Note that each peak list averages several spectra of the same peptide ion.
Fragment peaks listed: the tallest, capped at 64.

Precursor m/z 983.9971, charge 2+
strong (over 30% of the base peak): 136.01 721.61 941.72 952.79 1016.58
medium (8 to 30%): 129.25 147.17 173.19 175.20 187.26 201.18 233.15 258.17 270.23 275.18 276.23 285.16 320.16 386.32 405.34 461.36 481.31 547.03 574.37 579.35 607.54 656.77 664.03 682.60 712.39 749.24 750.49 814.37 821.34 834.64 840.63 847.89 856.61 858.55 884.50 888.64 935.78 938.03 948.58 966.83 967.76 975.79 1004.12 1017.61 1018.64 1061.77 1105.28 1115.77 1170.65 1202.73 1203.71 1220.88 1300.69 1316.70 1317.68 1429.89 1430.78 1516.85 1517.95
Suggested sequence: LSSYSLNSVSAHFLGEQK
Certainty: very strong, 99%
Mods: none
Chemical formula: C87H135N23O29
Interpreted peaks: {"147.17": "y1 +K", "275.18": "y2 +Q", "461.36": "y4 +GE", "574.37": "y5 +L", "721.61": "y6 +F", "858.55": "y7 +H", "1016.58": "y9 +SA", "1115.77": "y10 +V", "1202.73": "y11 +S", "1316.70": "y12 +N", "1429.89": "y13 +L", "1516.85": "y14 +S", "840.63": "y15 2+ +Y", "201.18": "b2 +LS", "386.32": "y3-H2O", "270.23": "b3-H2O", "173.19": "a2", "136.01": "immonium Y", "1017.61": "y9 13C", "1203.71": "y11 13C", "1317.68": "y12 13C", "1517.95": "y14 13C"}

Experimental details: Taxonomy: Zea mays. The spectra were recorded with HCD fragmentation. The fragment scans are low resolution (about ±0.5 m/z).